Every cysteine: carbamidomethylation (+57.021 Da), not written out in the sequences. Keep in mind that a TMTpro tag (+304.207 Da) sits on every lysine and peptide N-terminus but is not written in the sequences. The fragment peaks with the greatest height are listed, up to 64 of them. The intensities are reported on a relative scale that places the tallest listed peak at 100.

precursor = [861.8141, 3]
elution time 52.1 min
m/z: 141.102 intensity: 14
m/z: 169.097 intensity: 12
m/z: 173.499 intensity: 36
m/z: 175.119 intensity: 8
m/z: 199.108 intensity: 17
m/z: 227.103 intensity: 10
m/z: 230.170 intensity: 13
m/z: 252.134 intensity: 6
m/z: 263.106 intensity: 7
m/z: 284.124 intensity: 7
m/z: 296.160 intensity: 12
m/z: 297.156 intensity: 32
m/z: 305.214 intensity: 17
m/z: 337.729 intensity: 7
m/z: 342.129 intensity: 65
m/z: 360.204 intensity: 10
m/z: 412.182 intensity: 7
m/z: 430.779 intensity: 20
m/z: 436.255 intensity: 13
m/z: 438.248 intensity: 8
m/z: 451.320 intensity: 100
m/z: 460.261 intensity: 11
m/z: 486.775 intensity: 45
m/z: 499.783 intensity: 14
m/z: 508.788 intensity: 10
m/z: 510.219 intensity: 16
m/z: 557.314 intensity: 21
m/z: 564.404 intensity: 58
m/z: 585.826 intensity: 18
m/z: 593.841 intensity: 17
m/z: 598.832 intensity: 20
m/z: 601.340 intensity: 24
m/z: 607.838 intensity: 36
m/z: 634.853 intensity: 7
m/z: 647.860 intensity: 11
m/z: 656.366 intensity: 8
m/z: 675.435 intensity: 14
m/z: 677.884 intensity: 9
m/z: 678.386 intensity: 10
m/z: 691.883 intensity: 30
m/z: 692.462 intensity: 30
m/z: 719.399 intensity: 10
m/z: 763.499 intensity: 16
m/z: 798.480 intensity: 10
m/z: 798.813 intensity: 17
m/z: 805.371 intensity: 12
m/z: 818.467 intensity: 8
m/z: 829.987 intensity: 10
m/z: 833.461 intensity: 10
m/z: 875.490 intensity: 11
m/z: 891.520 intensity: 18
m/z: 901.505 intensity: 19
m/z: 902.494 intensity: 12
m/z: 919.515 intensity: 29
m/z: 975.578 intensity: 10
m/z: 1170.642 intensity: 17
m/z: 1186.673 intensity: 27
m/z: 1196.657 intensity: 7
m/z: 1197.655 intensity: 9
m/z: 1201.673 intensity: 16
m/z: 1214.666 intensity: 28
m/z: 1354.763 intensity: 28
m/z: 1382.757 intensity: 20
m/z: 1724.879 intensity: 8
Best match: REEVTPPTPAPEDPAQLK (very high)
Modified residues: only the fixed ones; Calculated monoisotopic mass: 2582.4201 Da; Precursor error: +0.1 ppm; Matched intensity: 74%; Cleavages seen: 14 of 17; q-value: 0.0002; From protein: Protein LYRIC (Mtdh, Q9Z1W6); Organism: Rattus norvegicus; Order not shown by the fragments: R1-E3, P11-E12
Assigned peaks: 141.10 is internal-PA-CO, 169.10 is internal-PA, 199.11 is internal-TP, 227.10 is internal-PE, 284.12 is internal-DPA, 296.16 is internal-TPP, 297.16 is internal-PAQ, 305.21 is cleaved tag, 342.13 is internal-PED, 360.20 is b_3²⁺, 412.18 is internal-DPAQ, 430.78 is y_5²⁺, 451.32 is y_1, 460.26 is b_5²⁺, 499.78 is b_6-H2O²⁺, 508.79 is b_6²⁺, 510.22 is internal-PAPED, 557.31 is b_7²⁺, 564.40 is y_2, 598.83 is b_8-H2O²⁺, 601.34 is y_8²⁺, 607.84 is b_8²⁺, 656.37 is b_9²⁺, 675.44 is y_3-NH3, 691.88 is b_10²⁺, 692.46 is y_3, 719.40 is b_3, 763.50 is y_4, 818.47 is b_4, 891.52 is a_5, 901.51 is b_5-H2O, 902.49 is b_5-NH3, 919.52 is b_5, 975.58 is y_6, 1186.67 is a_8, 1196.66 is b_8-H2O, 1197.66 is b_8-H2O M+1, 1201.67 is y_8, 1214.67 is b_8, 1354.76 is a_10, 1382.76 is b_10

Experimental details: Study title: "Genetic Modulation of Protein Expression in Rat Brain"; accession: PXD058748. organism=Rattus norvegicus. The sample: material: whole brain. Protease: trypsin. Data were collected with HCD fragmentation on Orbitrap Fusion.